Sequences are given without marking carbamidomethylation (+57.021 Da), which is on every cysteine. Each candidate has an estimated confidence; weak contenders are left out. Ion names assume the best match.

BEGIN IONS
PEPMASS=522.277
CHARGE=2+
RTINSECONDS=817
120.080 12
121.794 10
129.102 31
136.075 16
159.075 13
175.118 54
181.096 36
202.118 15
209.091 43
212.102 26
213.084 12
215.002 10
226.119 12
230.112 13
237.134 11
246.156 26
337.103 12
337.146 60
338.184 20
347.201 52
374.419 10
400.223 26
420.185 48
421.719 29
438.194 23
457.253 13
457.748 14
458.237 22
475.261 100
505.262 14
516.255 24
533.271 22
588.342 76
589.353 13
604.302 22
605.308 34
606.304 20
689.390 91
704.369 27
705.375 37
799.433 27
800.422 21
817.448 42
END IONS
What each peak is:
175.118: y1
202.118: int(QT-CO)
209.091: b2-H2O
212.102: int(QT-H2O)
226.119: int(PQ)
230.112: int(QT)
246.156: y2
337.146: b3-H2O
347.201: y3
400.223: y7-H2O^2
438.194: b4-H2O
457.253: y4-H2O
457.748: y8^2
458.237: y4-NH3
475.261: y4
588.342: y5
689.390: y6
799.433: y7-H2O
800.422: y7-NH3
817.448: y7
Best match: EPQTLQTAR
Probability: 0.99
Bonds covered: 8 of 8; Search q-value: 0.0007; Protein match: Choline/ethanolamine kinase (cka-1, O17610); Protein's organism: Caenorhabditis elegans; Observed mass: 1042.539 Da

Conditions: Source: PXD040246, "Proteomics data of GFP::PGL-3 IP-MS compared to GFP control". The biological material was derived from Caenorhabditis elegans. The sample was digested using trypsin. Acquired on Orbitrap Exploris 480 with HCD.